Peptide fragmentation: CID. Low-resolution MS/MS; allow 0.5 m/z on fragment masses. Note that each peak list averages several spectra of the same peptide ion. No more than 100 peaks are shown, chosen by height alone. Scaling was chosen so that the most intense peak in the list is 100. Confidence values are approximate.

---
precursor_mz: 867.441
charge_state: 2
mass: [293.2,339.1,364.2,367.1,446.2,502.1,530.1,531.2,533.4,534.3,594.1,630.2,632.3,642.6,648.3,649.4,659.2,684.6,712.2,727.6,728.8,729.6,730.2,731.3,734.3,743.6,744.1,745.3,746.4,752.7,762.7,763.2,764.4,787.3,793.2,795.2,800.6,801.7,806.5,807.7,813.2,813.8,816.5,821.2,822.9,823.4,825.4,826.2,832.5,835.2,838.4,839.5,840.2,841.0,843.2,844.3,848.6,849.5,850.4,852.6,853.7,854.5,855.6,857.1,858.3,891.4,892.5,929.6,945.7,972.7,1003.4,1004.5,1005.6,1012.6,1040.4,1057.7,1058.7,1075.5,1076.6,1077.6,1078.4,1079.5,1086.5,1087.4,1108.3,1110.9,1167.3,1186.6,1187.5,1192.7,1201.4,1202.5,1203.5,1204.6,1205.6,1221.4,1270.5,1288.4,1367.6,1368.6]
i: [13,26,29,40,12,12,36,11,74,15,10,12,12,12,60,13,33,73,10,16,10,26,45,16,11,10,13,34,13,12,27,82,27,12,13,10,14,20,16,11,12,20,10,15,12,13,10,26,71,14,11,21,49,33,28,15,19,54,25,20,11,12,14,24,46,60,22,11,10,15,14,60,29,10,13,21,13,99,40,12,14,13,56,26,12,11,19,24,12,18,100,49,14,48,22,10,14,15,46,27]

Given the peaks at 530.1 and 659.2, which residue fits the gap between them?
A residue mass of 129.0, that of glutamate (E), matches the observed gap of 129.1.

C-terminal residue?
K, that is, lysine.

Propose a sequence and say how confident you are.
E[-18.0106]VGVYEALKDDSWLK
Conf.: 99%

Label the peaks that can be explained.
339.1 -> a4, 367.1 -> b4, 446.2 -> y3, 530.1 -> b5, 531.2 -> b5 isotope, 533.4 -> y4, 534.3 -> y4 isotope, 630.2 -> y5-H2O, 648.3 -> y5, 649.4 -> y5 isotope, 659.2 -> b6, 684.6 -> y11^2+, 712.2 -> b7-H2O, 730.2 -> b7, 731.3 -> b7 isotope, 745.3 -> y6-H2O, 746.4 -> y6-H2O isotope, 763.2 -> y6, 825.4 -> b8-H2O, 858.3 -> parent-H2O^2+, 891.4 -> y7, 892.5 -> y7 isotope, 1004.5 -> y8, 1005.6 -> y8 isotope, 1075.5 -> y9, 1076.6 -> y9 isotope, 1086.5 -> b10, 1087.4 -> b10 isotope, 1201.4 -> b11, 1202.5 -> b11 isotope, 1204.6 -> y10, 1205.6 -> y10 isotope, 1270.5 -> b12-H2O, 1367.6 -> y11, 1368.6 -> y11 isotope

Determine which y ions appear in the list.
y3, y4, y5, y6, y7, y8, y9, y10 and y11.